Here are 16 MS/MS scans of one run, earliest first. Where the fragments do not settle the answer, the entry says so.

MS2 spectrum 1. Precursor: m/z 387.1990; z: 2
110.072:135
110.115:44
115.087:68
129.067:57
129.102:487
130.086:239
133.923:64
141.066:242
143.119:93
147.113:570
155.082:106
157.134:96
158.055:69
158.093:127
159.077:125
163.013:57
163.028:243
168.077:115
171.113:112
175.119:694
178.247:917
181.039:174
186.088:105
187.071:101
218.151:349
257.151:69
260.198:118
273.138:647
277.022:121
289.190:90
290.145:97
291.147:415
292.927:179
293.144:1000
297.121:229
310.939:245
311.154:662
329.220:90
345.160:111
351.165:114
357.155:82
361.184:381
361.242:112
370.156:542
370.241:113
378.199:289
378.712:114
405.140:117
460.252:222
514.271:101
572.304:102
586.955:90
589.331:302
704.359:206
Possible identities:
1) QGQVADR: 0.80
Peak assignments:
- 175.119: y1+
- 290.145: y2+
- 361.184: y3+
- 460.252: y4+
- 186.088: b2+
- 168.077: b2-H2O+
- 297.121: b3-NH3+
- 158.093: a2+

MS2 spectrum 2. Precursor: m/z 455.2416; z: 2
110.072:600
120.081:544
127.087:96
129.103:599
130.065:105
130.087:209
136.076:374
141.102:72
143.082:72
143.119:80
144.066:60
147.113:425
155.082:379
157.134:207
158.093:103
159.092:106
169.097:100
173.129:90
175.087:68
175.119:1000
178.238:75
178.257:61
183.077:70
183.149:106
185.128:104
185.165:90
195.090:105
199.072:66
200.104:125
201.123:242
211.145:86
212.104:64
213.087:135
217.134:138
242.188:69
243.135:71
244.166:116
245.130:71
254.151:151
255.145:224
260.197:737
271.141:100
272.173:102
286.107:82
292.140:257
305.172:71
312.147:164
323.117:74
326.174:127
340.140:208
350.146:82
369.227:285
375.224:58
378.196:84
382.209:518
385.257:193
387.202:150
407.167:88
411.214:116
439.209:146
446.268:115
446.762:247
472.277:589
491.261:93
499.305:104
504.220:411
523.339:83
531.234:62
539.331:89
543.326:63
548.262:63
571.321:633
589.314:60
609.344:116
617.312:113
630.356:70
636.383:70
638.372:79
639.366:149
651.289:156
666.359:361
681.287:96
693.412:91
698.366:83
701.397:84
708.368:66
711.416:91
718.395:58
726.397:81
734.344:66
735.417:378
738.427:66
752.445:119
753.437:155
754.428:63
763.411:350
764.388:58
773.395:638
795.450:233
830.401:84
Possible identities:
1) DTGPGIPPR: 0.85
Modifications: none | Monoisotopic mass: 908.4716 Da | Backbone bonds with an ion: 6 of 8 | Residues whose order the peaks leave open: D1-T2, G5-I6
Peak assignments:
- 175.119: y1+
- 272.173: y2+
- 369.227: y3+
- 539.331: y5+
- 636.383: y6+
- 693.412: y7+
- 158.093: y1-NH3+
- 255.145: y2-NH3+
- 199.072: b2-H2O+
Likely co-fragmented peptide: FPGHPDLK (2+, m/z 455.74): y1+ 147.113, b2+ 245.130, y2+ 260.197, y3+ 375.224, b4+ 439.209, y4+ 472.277, b6+ 651.289, y6+ 666.359, y7+ 763.411

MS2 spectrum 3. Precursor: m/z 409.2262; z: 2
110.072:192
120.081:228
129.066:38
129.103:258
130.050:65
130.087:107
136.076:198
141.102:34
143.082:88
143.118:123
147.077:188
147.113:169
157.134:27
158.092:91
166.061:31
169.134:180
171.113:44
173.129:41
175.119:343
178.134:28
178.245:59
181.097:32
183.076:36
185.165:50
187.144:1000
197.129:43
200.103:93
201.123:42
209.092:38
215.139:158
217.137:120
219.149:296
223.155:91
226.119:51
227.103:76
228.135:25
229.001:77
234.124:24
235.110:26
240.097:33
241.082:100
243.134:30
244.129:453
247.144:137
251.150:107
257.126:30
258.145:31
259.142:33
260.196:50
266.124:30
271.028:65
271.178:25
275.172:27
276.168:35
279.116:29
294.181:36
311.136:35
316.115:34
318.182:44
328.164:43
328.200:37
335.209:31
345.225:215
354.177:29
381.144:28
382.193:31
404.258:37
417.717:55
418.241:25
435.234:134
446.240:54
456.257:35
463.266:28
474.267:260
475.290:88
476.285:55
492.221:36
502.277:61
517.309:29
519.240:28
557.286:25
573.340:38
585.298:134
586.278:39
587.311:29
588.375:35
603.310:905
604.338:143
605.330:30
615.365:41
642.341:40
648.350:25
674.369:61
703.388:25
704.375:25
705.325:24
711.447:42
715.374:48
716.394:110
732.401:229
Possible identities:
1) TLEEGLR: 0.95
Modifications: none | Monoisotopic mass: 816.4341 Da | Backbone bonds with an ion: 5 of 6 | Residues whose order the peaks leave open: G5-L6
Peak assignments:
- 175.119: y1+
- 345.225: y3+
- 474.267: y4+
- 603.310: y5+
- 716.394: y6+
- 215.139: b2+
- 158.092: y1-NH3+
- 271.178: y2-NH3+
- 328.200: y3-NH3+
- 456.257: y4-H2O+
- 585.298: y5-H2O+
- 586.278: y5-NH3+
- 197.129: b2-H2O+
- 187.144: a2+
- 316.115: EEG internal

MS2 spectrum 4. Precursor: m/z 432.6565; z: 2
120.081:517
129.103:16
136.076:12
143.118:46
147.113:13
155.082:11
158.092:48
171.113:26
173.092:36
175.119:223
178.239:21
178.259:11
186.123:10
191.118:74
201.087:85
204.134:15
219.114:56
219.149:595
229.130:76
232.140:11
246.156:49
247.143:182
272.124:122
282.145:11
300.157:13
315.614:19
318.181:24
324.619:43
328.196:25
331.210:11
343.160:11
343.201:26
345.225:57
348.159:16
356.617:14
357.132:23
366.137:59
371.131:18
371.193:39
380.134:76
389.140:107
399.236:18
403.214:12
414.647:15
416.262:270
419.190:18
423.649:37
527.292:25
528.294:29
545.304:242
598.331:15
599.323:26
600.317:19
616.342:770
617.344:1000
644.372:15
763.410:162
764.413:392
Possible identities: unassigned
Several fragments fit a peptide of similar m/z: VFAEAVAR (2+, m/z 431.74): y1+ 175.119, y2+ 246.156, b2+ 247.143, b3+ 318.181, y3+ 345.225, y4+ 416.262, y5+ 545.304, y6+ 616.342, y7+ 763.410

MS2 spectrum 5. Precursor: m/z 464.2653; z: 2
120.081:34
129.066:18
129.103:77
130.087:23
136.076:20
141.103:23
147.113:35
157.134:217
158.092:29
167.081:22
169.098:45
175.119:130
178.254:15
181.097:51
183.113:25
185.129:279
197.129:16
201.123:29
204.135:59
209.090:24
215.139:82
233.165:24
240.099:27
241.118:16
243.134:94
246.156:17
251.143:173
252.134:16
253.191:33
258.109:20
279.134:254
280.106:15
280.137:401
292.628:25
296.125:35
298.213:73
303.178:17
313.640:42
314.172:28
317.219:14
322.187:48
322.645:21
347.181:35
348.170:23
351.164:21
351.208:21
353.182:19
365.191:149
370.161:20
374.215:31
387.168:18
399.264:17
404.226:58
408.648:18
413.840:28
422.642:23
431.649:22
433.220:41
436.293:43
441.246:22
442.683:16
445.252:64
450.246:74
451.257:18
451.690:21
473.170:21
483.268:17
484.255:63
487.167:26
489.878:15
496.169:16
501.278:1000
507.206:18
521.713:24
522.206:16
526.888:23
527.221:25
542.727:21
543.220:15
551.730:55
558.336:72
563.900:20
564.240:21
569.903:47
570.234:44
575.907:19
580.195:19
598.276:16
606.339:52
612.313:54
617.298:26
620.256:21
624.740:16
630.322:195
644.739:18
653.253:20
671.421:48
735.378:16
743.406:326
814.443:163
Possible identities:
1) LALEPGTAR: 0.98
Modifications: none | Monoisotopic mass: 926.5185 Da | Backbone bonds with an ion: 7 of 8 | Residues whose order the peaks leave open: G6-T7
Peak assignments:
- 175.119: y1+
- 246.156: y2+
- 404.226: y4+
- 501.278: y5+
- 251.143: y5++
- 630.322: y6+
- 743.406: y7+
- 814.443: y8+
- 185.129: b2+
- 298.213: b3+
- 158.092: y1-NH3+
- 483.268: y5-H2O+
- 484.255: y5-NH3+
- 612.313: y6-H2O+
- 157.134: a2+
- 215.139: LE-CO internal
- 243.134: LE internal
- 314.172: ALE internal
Likely co-fragmented peptide: EQILAAAGR (2+, m/z 464.76): b2+ 258.109, y3+ 303.178, y4+ 374.215, y5+ 445.252, y6+ 558.336, y7+ 671.421

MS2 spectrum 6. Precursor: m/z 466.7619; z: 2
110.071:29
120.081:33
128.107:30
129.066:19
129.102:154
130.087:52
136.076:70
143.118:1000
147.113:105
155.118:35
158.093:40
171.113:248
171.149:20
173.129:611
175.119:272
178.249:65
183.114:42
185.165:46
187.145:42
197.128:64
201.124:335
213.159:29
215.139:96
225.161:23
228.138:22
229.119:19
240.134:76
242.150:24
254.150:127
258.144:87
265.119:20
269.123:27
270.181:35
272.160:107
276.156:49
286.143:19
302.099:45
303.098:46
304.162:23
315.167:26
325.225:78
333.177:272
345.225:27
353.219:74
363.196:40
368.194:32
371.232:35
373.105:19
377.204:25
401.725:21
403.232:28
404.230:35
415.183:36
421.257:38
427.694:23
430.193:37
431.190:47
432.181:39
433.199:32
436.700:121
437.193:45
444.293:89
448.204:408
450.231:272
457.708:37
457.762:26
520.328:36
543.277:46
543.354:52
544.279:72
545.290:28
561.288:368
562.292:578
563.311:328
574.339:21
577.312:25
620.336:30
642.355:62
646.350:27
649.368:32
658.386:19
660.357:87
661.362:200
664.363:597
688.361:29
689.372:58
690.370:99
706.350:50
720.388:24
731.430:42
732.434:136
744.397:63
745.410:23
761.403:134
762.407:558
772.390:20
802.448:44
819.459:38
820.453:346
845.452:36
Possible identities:
1) GITVLDGEK with an M+1 precursor: 0.90
Modifications: none | Monoisotopic mass: 930.5022 Da | Backbone bonds with an ion: 7 of 8 | Residues whose order the peaks leave open: G1-I2
Peak assignments:
- 147.113: y1+
- 276.156: y2+
- 333.177: y3+
- 448.204: y4+
- 561.288: y5+
- 660.357: y6+
- 761.403: y7+
- 171.113: b2+
- 272.160: b3+
- 371.232: b4+
- 129.102: y1-H2O+
- 130.087: y1-NH3+
- 258.144: y2-H2O+
- 315.167: y3-H2O+
- 430.193: y4-H2O+
- 543.277: y5-H2O+
- 254.150: b3-H2O+
- 353.219: b4-H2O+
- 143.118: a2+
- 286.143: LDG internal
- 302.099: DGE internal
- 415.183: LDGE internal
- 544.279: y5-H2O+ isotope
- 562.292: y5+ isotope
- 661.362: y6+ isotope
- 762.407: y7+ isotope

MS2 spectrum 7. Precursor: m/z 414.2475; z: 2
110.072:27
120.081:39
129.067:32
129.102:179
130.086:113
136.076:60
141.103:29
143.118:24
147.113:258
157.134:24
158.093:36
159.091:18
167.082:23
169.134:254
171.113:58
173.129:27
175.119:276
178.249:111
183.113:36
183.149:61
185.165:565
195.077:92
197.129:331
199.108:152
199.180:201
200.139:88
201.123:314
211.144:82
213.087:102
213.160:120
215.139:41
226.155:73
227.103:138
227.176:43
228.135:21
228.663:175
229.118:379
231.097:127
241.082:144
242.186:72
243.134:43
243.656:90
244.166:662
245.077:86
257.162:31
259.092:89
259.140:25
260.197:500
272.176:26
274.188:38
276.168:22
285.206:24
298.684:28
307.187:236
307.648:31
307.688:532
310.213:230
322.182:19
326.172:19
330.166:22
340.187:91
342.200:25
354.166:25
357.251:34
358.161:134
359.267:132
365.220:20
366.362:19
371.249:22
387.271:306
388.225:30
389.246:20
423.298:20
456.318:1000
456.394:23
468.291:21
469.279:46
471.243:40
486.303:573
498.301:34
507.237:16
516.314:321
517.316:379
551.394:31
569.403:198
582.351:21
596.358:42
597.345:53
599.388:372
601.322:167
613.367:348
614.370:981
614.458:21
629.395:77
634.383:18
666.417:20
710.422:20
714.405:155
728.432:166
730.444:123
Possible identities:
1) ILDEIPK: 0.80
2) EELPVLK: 0.15
The fragments do not clearly separate these candidates.
Peak assignments for the first candidate:
- 147.113: y1+
- 244.166: y2+
- 357.251: y3+
- 601.322: y5+
- 714.405: y6+
- 227.176: b2+
- 342.200: b3+
- 471.243: b4+
- 129.102: y1-H2O+
- 130.086: y1-NH3+
- 226.155: y2-H2O+
- 199.180: a2+

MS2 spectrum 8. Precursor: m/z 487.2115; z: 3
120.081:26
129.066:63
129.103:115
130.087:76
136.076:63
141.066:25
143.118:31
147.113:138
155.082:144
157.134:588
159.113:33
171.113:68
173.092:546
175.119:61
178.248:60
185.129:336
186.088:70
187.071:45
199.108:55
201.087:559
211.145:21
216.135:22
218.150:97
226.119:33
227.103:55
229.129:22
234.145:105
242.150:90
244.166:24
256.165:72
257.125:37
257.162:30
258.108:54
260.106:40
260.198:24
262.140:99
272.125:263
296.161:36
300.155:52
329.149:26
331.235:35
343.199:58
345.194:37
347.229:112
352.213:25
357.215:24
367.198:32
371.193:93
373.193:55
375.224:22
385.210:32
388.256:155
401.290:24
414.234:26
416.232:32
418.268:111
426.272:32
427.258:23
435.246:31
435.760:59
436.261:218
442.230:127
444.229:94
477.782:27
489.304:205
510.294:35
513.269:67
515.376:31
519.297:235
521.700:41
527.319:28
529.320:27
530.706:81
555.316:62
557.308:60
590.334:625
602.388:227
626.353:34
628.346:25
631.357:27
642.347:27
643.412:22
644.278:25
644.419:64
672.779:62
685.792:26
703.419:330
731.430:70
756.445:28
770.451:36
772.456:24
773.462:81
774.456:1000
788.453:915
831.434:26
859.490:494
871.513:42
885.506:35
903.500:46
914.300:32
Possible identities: unidentified
Several fragments fit a peptide of similar m/z: AEALAMGLAK (2+, m/z 487.77): y1+ 147.113, b2+ 201.087, y2+ 218.150, b3+ 272.125, y3+ 331.235, b4+ 385.210, y4+ 388.256, y5+ 519.297, y6+ 590.334, y7+ 703.419, y8+ 774.456, y9+ 903.500

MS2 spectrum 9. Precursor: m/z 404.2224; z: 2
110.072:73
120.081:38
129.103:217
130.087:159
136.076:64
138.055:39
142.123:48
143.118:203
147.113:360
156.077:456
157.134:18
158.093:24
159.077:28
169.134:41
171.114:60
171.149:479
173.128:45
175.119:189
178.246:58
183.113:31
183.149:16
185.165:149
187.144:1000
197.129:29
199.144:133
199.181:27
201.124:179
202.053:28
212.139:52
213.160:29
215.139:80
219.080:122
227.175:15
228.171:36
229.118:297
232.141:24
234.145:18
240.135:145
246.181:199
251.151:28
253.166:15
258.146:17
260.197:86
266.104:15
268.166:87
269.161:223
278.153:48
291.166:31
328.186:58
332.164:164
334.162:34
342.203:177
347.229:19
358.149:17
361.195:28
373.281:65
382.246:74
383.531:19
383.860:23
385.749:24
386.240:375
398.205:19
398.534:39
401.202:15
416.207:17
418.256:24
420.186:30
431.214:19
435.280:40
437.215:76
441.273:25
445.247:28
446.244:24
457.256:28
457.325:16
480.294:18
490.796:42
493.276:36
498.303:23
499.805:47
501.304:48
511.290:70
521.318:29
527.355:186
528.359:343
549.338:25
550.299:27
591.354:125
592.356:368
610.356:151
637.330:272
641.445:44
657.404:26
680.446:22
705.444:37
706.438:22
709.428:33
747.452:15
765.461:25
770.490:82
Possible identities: no peptide assigned
Several fragments fit a peptide of similar m/z: LVEVLRPLGSK (3+, m/z 404.25): y1+ 147.113, b2+ 213.160, y2+ 234.145, y3+ 291.166, b3+ 342.203, b4+ 441.273, y5+ 501.304, y6+ 657.404, y7+ 770.490

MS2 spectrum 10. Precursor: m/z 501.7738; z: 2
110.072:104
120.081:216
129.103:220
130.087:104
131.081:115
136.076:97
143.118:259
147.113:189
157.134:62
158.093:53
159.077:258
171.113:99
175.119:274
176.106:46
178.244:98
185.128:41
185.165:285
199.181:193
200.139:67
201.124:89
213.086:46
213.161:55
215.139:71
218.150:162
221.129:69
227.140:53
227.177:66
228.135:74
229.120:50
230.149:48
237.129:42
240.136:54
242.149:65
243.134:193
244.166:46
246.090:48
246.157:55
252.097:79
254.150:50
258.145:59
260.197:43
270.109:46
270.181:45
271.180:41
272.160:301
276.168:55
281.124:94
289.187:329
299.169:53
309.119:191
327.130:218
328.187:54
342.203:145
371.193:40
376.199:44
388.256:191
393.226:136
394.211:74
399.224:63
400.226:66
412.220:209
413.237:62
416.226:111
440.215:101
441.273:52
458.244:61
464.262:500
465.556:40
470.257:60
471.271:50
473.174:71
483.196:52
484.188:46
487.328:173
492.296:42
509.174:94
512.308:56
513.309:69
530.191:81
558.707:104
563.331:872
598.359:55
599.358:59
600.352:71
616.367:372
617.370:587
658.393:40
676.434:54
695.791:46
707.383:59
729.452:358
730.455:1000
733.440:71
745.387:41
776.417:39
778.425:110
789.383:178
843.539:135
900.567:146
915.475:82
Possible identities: no confident match

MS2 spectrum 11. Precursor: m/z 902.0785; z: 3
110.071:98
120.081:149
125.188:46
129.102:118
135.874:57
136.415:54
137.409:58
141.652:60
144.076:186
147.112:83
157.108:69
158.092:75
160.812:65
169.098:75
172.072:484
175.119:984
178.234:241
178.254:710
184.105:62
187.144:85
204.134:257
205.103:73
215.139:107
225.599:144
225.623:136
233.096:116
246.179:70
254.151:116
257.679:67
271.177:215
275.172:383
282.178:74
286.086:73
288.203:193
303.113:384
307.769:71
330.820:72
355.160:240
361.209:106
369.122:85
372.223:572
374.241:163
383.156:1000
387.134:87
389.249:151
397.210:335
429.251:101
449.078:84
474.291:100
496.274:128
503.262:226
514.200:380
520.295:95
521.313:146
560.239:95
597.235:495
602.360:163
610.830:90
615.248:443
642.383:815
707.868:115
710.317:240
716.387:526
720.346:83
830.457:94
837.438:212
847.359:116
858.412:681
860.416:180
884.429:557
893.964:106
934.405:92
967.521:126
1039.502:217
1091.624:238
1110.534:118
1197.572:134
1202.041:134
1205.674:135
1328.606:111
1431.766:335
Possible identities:
1) NGMTENDIHHVQMSASDAGSTFVAGK: 0.90
Modifications: none | Monoisotopic mass: 2703.2017 Da | Backbone bonds with an ion: 12 of 25 | Residues whose order the peaks leave open: N1-G2, T4-Q12, S16-D17, A18-T21
Peak assignments:
- 147.112: y1+
- 204.134: y2+
- 275.172: y3+
- 374.241: y4+
- 521.313: y5+
- 837.438: y9+
- 1039.502: y11+
- 1110.534: y12+
- 1197.572: y13+
- 1328.606: y14+
- 172.072: b2+
- 303.113: b3+
- 934.405: b17++
- 129.102: y1-H2O+
- 286.086: b3-NH3+
- 387.134: b4-NH3+
- 144.076: a2+
- 110.071: immonium H
- 120.081: immonium F

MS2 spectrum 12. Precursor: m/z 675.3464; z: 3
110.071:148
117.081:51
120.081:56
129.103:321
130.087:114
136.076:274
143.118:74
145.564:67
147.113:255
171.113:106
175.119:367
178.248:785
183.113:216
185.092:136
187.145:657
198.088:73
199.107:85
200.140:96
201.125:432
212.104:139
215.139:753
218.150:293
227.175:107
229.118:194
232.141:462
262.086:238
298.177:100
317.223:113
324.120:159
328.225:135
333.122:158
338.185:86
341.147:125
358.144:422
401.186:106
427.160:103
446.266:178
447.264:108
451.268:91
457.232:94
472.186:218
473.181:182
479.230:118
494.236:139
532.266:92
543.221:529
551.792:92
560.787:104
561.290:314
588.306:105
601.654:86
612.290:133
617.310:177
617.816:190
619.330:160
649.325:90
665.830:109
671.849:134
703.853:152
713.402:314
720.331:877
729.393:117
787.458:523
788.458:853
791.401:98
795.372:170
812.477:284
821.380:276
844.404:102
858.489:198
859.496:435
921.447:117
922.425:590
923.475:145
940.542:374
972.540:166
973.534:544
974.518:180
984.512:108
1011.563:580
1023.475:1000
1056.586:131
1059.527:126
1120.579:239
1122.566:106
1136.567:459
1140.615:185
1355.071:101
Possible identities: no confident match

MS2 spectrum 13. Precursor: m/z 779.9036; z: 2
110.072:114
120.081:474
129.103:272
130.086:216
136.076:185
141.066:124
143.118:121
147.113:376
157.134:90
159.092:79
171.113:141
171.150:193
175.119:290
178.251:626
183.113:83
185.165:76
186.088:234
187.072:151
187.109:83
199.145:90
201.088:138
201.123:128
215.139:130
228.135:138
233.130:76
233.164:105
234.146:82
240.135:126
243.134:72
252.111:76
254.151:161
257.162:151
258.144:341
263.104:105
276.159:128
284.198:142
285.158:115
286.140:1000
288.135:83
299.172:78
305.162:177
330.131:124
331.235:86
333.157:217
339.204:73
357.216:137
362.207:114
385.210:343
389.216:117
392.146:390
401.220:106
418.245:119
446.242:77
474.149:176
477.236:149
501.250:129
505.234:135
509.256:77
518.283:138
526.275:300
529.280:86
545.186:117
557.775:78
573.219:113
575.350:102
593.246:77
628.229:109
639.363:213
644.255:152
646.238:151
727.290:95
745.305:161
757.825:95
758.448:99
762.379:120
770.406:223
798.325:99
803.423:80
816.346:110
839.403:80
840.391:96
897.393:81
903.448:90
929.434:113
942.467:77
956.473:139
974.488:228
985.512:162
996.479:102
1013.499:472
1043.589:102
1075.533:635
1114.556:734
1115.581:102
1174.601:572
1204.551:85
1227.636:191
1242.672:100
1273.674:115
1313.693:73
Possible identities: no peptide assigned

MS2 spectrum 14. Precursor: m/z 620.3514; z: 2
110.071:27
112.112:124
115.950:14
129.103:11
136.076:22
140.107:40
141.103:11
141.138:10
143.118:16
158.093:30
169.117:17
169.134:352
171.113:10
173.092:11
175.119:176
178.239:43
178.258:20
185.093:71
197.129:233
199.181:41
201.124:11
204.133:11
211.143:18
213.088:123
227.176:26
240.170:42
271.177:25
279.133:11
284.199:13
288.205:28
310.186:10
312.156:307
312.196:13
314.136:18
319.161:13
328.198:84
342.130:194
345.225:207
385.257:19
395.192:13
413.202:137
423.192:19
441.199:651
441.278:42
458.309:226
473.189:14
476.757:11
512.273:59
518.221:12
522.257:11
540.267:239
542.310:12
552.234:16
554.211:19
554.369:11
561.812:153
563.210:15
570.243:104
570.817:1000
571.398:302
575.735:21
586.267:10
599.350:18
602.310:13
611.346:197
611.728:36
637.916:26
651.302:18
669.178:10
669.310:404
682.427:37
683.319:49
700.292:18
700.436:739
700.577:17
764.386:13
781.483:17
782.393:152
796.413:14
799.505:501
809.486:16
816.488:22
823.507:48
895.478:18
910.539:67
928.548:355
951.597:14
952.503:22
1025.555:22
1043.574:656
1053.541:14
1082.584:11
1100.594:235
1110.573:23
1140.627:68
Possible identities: unknown

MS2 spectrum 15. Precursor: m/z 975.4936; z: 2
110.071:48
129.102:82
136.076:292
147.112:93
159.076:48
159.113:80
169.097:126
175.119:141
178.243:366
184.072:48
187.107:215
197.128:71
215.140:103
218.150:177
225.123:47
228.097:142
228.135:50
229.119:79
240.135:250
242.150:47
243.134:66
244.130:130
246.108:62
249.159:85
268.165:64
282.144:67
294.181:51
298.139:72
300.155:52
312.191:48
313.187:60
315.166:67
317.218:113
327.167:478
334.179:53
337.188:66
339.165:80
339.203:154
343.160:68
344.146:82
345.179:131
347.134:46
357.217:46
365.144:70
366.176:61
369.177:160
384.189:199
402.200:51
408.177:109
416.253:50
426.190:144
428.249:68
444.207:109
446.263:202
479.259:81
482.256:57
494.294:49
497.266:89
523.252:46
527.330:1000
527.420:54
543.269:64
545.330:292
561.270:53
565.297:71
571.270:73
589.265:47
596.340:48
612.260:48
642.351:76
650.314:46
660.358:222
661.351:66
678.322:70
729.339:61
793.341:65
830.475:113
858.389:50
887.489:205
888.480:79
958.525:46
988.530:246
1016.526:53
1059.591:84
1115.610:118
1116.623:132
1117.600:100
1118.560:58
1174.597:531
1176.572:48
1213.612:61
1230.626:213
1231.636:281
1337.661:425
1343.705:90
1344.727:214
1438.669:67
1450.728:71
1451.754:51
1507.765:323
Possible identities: no peptide assigned
Several fragments fit a peptide of similar m/z: VSASVGLYGETGGIDVEVAK (2+, m/z 976.00): y1+ 147.112, b2+ 187.107, y2+ 218.150, y3+ 317.218, b4+ 345.179, y4+ 446.263, y5+ 545.330, y6+ 660.358, y9+ 887.489, y10+ 988.530, y12+ 1174.597, y13+ 1337.661, y15+ 1507.765

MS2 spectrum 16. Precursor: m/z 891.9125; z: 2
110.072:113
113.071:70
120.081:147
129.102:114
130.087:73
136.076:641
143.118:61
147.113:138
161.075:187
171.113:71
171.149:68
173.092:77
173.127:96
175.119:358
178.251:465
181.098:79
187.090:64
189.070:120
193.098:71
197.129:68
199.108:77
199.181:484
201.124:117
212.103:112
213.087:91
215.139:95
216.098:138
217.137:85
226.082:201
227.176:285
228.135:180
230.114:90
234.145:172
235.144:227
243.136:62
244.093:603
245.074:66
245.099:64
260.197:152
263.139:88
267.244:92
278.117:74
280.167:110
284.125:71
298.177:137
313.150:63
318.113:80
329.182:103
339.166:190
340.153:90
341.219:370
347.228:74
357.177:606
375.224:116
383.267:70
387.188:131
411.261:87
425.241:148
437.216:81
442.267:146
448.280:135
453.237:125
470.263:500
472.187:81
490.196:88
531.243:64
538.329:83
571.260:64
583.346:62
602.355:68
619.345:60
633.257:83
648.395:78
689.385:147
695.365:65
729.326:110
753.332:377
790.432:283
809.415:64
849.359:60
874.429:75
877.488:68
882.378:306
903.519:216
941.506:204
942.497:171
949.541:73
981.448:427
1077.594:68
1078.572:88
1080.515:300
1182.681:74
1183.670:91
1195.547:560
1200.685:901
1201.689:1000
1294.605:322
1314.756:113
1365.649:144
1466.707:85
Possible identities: no confident match
Several fragments fit a peptide of similar m/z: LINELPTVITSNLDLK (2+, m/z 892.01): y1+ 147.113, b2+ 227.176, y2+ 260.197, b3+ 341.219, y3+ 375.224, b4+ 470.263, b5+ 583.346, y5+ 602.355, y6+ 689.385, y7+ 790.432, y8+ 903.519, y11+ 1200.685

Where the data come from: organism=Moorella thermoacetica ATCC 39073. Recorded for this sample: strain: ATCC 39073. Peptides were generated by digestion with trypsin. Which instrument and fragmentation? Orbitrap Fusion Lumos and HCD.